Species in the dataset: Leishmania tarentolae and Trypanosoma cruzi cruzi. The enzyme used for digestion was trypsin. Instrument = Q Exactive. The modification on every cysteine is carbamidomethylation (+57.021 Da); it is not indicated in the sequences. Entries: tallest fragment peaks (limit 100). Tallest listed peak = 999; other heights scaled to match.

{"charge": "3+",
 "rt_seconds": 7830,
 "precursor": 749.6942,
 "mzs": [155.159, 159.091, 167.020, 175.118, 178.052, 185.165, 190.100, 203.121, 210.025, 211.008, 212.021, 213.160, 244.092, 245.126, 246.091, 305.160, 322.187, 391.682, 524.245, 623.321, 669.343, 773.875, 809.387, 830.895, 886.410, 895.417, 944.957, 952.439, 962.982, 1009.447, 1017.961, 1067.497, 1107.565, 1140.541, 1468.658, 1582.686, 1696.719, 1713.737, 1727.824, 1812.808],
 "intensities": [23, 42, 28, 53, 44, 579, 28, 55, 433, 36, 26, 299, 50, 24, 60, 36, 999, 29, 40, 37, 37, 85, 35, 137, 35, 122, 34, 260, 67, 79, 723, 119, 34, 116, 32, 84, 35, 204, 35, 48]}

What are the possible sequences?
IVMNENYSRPSFWVSDFR - 0.99

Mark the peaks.
175.118 y1 | 322.187 y2 | 524.245 y4 | 809.387 y6 | 1140.541 y9 | 773.875 y12++ | 830.895 y13++ | 895.417 y14++ | 952.439 y15++ | 1017.961 y16++ | 1067.497 y17++ | 213.160 b2 | 305.160 y2-NH3 | 886.410 y14-H2O++ | 1009.447 y16-NH3++ | 185.165 a2 | 244.092 NE internal | 246.091 MN internal | 159.091 imm(W)

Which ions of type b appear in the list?
b2.